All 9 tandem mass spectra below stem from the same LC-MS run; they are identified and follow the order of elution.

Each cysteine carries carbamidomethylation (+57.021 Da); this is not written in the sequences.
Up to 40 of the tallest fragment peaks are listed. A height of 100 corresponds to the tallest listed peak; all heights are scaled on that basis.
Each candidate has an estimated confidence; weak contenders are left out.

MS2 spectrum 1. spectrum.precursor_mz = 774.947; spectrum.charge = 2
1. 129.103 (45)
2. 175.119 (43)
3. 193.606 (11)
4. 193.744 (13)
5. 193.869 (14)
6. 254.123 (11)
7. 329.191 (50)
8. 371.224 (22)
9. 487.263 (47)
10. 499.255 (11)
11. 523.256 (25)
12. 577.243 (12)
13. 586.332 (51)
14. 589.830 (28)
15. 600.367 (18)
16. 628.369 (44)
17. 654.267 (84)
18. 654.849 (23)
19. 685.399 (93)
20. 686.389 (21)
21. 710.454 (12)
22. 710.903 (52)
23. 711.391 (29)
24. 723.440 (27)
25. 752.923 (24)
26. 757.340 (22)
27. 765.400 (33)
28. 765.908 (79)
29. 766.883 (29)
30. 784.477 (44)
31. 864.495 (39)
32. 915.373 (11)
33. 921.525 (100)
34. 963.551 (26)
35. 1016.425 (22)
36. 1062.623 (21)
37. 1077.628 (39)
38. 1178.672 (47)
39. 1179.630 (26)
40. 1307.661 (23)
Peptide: KLETGVHVVVGTPGR (firm, 99%)
Modified residues: none
Monoisotopic mass: 1547.8784 Da
Matched intensity: 54%
Protein match: Eukaryotic initiation factor 4A (PSYICH_LOCUS13145, A0A9P0GLY0)
Ion assignments:
921.525,y9
685.399,y7
710.903,y14 2+
586.332,y6
329.191,y3
487.263,y5
1178.672,y12
784.477,y8
628.369,b6
175.119,y1
1077.628,y11
864.495,b8
589.830,y12 2+
963.551,b9
371.224,b3
1062.623,b10

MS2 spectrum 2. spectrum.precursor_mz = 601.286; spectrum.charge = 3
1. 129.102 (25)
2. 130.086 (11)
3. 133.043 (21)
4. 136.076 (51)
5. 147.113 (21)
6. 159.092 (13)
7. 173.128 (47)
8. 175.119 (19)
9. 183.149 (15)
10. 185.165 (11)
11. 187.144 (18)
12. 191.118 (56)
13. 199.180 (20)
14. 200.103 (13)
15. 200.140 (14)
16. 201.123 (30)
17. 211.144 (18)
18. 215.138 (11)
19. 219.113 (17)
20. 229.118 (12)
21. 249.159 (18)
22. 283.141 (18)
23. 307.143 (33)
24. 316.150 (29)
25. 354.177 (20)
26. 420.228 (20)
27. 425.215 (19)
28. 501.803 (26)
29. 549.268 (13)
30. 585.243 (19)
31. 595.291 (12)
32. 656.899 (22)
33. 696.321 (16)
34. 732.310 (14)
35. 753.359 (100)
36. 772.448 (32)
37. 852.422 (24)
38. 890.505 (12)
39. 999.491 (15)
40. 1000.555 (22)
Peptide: AFPANAACFVGFELCK (firm, 99%)
Modified residues: only the fixed ones
Monoisotopic mass: 1800.8327 Da
Matched intensity: 48%
Protein match: Congested-like trachea protein (PSYICH_LOCUS4585, A0A9P0GB69)
Ion assignments:
753.359,y6
191.118,a2
307.143,y2
129.102,y1-H2O
852.422,y7
147.113,y1
133.043,imm. C(cam)
420.228,y3
354.177,int(PANA)
425.215,int(PANAA)
585.243,int(PANAAC)
283.141,int(PAN)
219.113,b2
999.491,y8
549.268,y4
595.291,parent-H2O 3+
130.086,y1-NH3

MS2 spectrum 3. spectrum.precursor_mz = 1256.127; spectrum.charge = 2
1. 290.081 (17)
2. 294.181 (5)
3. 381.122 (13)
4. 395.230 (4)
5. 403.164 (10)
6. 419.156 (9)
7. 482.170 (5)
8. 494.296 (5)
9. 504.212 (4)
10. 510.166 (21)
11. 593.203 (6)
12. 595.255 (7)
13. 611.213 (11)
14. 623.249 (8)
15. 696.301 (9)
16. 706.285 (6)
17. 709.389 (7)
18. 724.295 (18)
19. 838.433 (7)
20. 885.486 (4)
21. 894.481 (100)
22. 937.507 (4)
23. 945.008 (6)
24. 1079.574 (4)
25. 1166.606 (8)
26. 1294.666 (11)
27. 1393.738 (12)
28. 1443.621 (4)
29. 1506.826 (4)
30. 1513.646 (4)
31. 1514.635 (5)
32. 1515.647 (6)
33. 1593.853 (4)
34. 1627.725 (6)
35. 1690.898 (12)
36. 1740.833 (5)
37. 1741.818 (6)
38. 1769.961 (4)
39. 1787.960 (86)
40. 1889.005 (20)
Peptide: GYCEITPPSIVQTQVEGGSTLFK (firm, 99%)
Modified residues: only the fixed ones
Monoisotopic mass: 2510.2363 Da
Matched intensity: 87%
Protein match: Asparagine--tRNA ligase, cytoplasmic (PSYICH_LOCUS12245, A0A9P0D5D8)
Ion assignments:
894.481,y17 2+
1787.960,y17
510.166,b4
1889.005,y18
724.295,b6
290.081,int(CE)
381.122,b3
1690.898,y16
1393.738,y13
1294.666,y12
403.164,int(CEI)
696.301,a6
623.249,b5
1166.606,y11
709.389,y7
595.255,a5
838.433,y8
706.285,b6-H2O
945.008,y18 2+
494.296,int(PPSIV)
294.181,y2
482.170,a4
1769.961,y17-H2O
504.212,int(CEIT)
937.507,y9
1506.826,y14
885.486,y17-H2O 2+
1593.853,y15
395.230,int(PPSI)

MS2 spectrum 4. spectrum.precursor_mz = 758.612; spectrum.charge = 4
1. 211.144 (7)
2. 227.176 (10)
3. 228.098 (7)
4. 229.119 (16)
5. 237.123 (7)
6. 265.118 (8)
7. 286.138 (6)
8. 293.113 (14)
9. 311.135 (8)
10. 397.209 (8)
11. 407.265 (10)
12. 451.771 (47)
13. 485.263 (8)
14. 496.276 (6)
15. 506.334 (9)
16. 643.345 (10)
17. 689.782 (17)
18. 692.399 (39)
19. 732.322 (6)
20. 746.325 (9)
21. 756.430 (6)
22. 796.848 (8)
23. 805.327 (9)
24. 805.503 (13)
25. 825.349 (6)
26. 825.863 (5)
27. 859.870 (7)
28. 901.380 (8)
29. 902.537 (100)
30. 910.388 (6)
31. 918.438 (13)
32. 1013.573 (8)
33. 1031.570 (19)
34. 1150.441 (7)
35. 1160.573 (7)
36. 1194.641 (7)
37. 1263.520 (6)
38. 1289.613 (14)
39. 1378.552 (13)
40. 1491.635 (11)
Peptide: VEGNDSSFHEFEITGSTYEPIGEVFLK (good, 90%)
Modified residues: none
Monoisotopic mass: 3030.4135 Da
Matched intensity: 76%
Protein match: Calcium-transporting ATPase (PSYICH_LOCUS15424, A0A9P0DBF1)
Ion assignments:
902.537,y8
451.771,y8 2+
692.399,y6
1031.570,y9
689.782,b12 2+
229.119,b2
293.113,int(YE)
1378.552,b12
1491.635,b13
643.345,int(PIGEVF)
407.265,y3
746.325,b13 2+
506.334,y4
265.118,int(TY)
1013.573,y9-H2O
796.848,b14 2+
397.209,int(EPIG)
237.123,int(TY-CO)
859.870,b16-H2O 2+
1194.641,y10
211.144,int(PI)
910.388,b17-H2O 2+
496.276,int(PIGEV)
286.138,b3
825.349,b15 2+

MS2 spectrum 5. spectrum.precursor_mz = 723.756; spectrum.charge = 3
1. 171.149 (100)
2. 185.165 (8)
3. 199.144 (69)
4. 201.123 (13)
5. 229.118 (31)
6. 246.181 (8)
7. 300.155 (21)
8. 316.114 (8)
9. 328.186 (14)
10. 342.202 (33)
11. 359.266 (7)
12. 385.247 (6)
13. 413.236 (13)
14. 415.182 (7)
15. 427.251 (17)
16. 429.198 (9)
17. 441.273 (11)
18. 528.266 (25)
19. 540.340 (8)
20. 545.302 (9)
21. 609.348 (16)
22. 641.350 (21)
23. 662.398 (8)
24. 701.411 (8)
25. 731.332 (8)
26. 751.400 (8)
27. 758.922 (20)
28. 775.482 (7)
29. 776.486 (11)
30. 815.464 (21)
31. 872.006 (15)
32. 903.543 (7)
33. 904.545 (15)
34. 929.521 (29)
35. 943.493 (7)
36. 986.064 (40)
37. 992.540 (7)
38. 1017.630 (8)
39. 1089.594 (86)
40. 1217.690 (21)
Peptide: VVIDLIDAIKPGAINYDLVK (firm, 99%)
Modified residues: none
Monoisotopic mass: 2168.2457 Da
Matched intensity: 73%
Protein match: Fimbrin (PSYICH_LOCUS4204, A0A9P0CKT6)
Ion assignments:
171.149,a2
1089.594,y10
199.144,b2
986.064,y18 2+
342.202,int(IDL)
929.521,y17 2+
300.155,int(IDA)
1217.690,y11
815.464,y15 2+
758.922,y14 2+
427.251,b4
609.348,y11 2+
872.006,y16 2+
328.186,int(VID)
441.273,int(VIDL)
545.302,y10 2+
540.340,b5
701.411,y13 2+
246.181,y2
751.400,y6
359.266,y3
992.540,y9
Apparently also in the isolation window: LDEALQLFLLNR, charge 2, m/z 722.92; its peaks: b2 229.118, b4 429.198, y5 662.398, y6 775.482, y7 903.543

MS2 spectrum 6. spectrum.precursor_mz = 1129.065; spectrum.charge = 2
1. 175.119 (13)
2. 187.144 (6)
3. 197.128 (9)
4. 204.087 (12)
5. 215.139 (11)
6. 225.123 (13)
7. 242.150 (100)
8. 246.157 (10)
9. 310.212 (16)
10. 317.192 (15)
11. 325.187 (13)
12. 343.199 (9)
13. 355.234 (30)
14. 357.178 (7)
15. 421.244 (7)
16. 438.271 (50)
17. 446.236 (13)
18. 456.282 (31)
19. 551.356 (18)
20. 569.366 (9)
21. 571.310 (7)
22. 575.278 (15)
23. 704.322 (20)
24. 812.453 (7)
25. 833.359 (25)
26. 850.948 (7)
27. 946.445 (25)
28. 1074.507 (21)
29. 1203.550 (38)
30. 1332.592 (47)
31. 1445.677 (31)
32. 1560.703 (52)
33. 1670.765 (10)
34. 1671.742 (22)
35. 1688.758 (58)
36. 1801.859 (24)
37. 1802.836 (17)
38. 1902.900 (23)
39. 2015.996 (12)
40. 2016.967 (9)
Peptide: LQLTIQDLEEQLEEEEAAR (firm, 99%)
Modified residues: none
Monoisotopic mass: 2256.1121 Da
Matched intensity: 90%
Protein match: Myosin heavy chain, non-muscle (PSYICH_LOCUS2261, A0A9P0CKH4)
Ion assignments:
242.150,b2
1688.758,y14
1560.703,y13
438.271,b4-H2O
1332.592,y11
1203.550,y10
456.282,b4
1445.677,y12
355.234,b3
833.359,y7
946.445,y8
1801.859,y15
1902.900,y16
1671.742,y14-NH3
1074.507,y9
704.322,y6
551.356,b5-H2O
575.278,y5
317.192,y3
225.123,b2-NH3
175.119,y1
325.187,int(QLT-H2O)
446.236,y4
215.139,int(LT)
246.157,y2
1670.765,y14-H2O
197.128,int(LT-H2O)
343.199,int(QLT)
569.366,b5
357.178,int(IQD)
812.453,b7
187.144,int(LT-CO)

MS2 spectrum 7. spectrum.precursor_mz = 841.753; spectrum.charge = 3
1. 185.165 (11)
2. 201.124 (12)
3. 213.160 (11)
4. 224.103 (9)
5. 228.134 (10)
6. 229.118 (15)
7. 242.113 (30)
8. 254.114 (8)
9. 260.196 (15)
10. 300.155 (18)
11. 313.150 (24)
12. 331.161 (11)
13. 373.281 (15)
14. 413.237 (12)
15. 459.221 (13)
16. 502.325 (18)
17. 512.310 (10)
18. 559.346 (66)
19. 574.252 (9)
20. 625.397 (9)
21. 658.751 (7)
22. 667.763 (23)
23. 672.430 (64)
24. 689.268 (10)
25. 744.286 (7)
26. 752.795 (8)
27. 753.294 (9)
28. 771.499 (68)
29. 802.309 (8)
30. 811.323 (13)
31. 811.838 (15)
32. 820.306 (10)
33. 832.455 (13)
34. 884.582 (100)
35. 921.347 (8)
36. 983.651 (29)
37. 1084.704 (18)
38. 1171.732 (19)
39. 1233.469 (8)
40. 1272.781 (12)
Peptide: ASTAQDDMTGDGTTSTVLVIGELLK (firm, 99%)
Modified residues: none
Monoisotopic mass: 2522.2422 Da
Matched intensity: 79%
Protein match: Chaperonin (PSYICH_LOCUS12621, A0A9P0D070)
Ion assignments:
884.582,y8
771.499,y7
559.346,y5
672.430,y6
242.113,b3-H2O
983.651,y9
313.150,b4-H2O
1171.732,y11
300.155,int(IGE)
502.325,y4
1084.704,y10
260.196,y2
373.281,y3
459.221,b5
201.124,int(TV)
1272.781,y12
413.237,int(IGEL)
213.160,int(VL)
185.165,int(VL-CO)
331.161,b4
820.306,b8
689.268,b7
574.252,b6
802.309,b8-H2O
1233.469,b13-H2O

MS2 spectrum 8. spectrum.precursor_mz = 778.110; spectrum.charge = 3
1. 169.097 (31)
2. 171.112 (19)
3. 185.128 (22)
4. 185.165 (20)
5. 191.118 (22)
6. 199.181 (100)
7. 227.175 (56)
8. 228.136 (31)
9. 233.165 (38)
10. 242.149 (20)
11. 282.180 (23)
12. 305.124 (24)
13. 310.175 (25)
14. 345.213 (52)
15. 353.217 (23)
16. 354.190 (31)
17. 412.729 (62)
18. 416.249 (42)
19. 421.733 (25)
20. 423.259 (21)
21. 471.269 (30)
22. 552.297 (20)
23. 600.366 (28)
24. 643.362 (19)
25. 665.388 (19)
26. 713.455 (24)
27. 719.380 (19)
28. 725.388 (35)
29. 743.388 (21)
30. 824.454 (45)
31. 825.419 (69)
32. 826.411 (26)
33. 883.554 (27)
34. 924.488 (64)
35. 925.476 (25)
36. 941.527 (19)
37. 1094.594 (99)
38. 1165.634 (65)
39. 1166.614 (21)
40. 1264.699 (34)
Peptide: IIPAIATTTSVVAGLVCLELYK (good, 90%)
Modified residues: only the fixed ones
Monoisotopic mass: 2331.3124 Da
Matched intensity: 53%
Protein match: E1 ubiquitin-activating enzyme (PSYICH_LOCUS677, A0A9P0CED6)
Ion assignments:
199.181,a2
1094.594,y9
825.419,y6
1165.634,y10
924.488,y7
227.175,b2
1264.699,y11
169.097,int(PA)
228.136,int(VAG)
310.175,y2
353.217,int(PAIA)
282.180,int(IPA)
185.128,int(AI)
423.259,y3
552.297,y4
242.149,int(AGL)
665.388,y5
171.112,int(VA)

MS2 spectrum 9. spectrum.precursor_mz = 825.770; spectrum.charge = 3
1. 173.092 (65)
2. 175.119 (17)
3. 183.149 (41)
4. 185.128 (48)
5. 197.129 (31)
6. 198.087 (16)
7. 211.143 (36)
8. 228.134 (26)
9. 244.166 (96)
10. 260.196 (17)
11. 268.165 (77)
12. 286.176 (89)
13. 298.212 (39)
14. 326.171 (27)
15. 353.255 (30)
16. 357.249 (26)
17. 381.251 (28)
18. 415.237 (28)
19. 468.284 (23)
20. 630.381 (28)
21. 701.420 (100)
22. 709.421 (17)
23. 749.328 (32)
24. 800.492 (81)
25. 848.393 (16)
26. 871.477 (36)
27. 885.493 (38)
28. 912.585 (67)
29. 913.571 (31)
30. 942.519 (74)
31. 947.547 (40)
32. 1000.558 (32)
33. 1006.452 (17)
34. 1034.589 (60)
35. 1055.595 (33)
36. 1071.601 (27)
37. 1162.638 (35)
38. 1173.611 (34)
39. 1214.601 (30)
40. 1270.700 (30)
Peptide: IAIMVDDLIDDVQSFVAAAEVLK (good, 90%)
Modified residues: none
Monoisotopic mass: 2474.2978 Da
Matched intensity: 31%
Protein match: Ribose-phosphate pyrophosphokinase N-terminal domain-containing protein (PSYICH_LOCUS2055, A0A9P0G341)
Ion assignments:
701.420,y7
800.492,y8
1034.589,y10
185.128,b2
947.547,y9
298.212,b3
1162.638,y11
1214.601,b11
630.381,y6
415.237,int(AIMV)
260.196,y2

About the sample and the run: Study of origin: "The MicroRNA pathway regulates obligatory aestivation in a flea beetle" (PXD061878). The sample analysed here came from Psylliodes chrysocephalus. The sample: material: whole body, adult females (pool of 4). The proteins had been digested by trypsin. The measurements used Q Exactive as the mass spectrometer and HCD for fragmentation.